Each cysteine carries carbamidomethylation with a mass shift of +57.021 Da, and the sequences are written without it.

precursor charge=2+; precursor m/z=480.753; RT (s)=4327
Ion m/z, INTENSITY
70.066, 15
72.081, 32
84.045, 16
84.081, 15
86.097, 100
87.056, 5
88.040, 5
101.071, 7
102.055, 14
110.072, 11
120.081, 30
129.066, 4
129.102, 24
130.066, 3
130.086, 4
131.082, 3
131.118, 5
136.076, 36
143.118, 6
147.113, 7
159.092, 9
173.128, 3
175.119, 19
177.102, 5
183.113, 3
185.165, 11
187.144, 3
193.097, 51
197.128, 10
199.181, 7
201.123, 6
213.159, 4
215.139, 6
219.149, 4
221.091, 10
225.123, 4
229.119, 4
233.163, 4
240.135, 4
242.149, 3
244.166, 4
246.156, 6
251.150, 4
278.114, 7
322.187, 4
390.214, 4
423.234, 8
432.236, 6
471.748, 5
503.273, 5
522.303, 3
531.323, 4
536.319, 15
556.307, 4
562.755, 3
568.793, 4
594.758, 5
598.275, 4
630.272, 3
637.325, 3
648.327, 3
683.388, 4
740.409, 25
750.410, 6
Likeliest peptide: GYGFLTFR
Posterior probability: 99%
PTMs: none
Chemical formula: C47H65N11O11
Theoretical neutral mass: 959.4865 Da
Explained intensity: 51%
Bonds covered: 6 of 7
Observed mass: 959.491 Da
Fragment assignments: imm. L/I at 86.097; imm. F at 120.081; imm. Y at 136.076; y1 at 175.119; int(LT-CO) at 187.144; a2 at 193.097; int(LT-H2O) at 197.128; int(LT) at 215.139; b2 at 221.091; b3 at 278.114; y2 at 322.187; y3 at 423.234; parent-H2O++ at 471.748; y4 at 536.319; y5 at 683.388; y6 at 740.409

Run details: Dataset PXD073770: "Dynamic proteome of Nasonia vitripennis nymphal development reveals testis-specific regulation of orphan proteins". The analysed material came from Nasonia vitripennis. The digest was prepared with trypsin. Spectra were acquired on Q Exactive HF.